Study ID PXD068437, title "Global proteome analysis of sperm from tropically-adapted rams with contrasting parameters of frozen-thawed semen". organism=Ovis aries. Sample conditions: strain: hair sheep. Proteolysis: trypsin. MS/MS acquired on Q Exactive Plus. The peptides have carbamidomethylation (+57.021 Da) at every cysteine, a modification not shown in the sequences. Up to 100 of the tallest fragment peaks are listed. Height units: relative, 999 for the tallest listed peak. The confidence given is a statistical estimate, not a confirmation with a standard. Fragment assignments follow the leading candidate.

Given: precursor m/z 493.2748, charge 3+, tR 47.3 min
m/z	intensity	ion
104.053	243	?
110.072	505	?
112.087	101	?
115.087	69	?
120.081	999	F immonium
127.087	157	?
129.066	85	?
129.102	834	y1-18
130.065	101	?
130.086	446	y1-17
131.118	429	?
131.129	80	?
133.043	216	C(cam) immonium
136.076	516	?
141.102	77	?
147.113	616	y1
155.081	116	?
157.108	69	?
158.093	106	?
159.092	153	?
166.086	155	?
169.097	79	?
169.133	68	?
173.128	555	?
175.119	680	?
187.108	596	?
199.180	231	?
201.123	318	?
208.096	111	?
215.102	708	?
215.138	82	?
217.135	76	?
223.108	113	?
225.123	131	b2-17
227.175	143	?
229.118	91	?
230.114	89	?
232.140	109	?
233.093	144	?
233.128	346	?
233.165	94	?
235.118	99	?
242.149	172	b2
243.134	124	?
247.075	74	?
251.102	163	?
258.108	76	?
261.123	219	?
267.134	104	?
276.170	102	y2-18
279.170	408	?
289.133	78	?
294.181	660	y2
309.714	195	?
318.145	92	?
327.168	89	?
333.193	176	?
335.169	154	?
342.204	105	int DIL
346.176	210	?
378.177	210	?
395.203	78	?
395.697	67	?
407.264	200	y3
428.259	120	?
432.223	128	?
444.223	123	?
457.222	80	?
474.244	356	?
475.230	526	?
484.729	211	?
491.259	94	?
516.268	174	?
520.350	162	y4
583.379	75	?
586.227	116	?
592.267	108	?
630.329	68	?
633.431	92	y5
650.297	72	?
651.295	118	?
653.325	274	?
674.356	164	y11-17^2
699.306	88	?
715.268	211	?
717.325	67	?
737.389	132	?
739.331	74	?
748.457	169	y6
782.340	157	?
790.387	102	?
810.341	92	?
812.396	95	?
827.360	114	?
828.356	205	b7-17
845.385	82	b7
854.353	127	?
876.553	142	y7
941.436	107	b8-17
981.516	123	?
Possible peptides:
1. LQEACKDILLFK, firm, 99%
Modified residues: only the fixed ones | Theoretical neutral mass: 1476.8010 Da | Bond coverage: 8 of 11